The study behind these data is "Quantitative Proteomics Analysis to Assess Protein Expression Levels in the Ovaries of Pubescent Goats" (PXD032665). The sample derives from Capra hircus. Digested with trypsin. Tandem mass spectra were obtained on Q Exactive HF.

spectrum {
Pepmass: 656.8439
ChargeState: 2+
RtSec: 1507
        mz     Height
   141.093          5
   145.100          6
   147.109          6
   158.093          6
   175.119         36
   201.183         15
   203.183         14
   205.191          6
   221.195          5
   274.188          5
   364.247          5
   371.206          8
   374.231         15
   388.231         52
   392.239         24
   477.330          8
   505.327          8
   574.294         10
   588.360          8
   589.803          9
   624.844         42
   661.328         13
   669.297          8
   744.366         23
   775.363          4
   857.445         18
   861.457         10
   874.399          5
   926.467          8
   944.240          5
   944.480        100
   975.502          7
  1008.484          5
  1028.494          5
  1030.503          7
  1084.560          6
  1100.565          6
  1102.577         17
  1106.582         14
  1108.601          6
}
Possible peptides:
#1 [iTRAQ8plex]-SLM[Oxidation]SADNVR [confident, 99%]
Modified residues: an iTRAQ 8-plex tag on the N-terminus and oxidation on M3; Calculated mass: 1311.6760 Da; Mass error: -2.1 ppm; Intensity explained: 45%; Backbone bonds with an ion: 6 of 8; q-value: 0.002; Order not fixed by the main ion series: S1-L2, A5-D6
Fragment annotation: 158.093 [y1-NH3] | 175.119 [y1] | 274.188 [y2] | 364.247 [a1] | 371.206 [y3-NH3] | 388.231 [y3] | 477.330 [a2] | 505.327 [b2] | 574.294 [y5] | 624.844 [parent-CH4SO²⁺] | 661.328 [y6] | 744.366 [y7-CH4SO] | 857.445 [y8-CH4SO] | 861.457 [b6-CH4SO] | 975.502 [b7-CH4SO]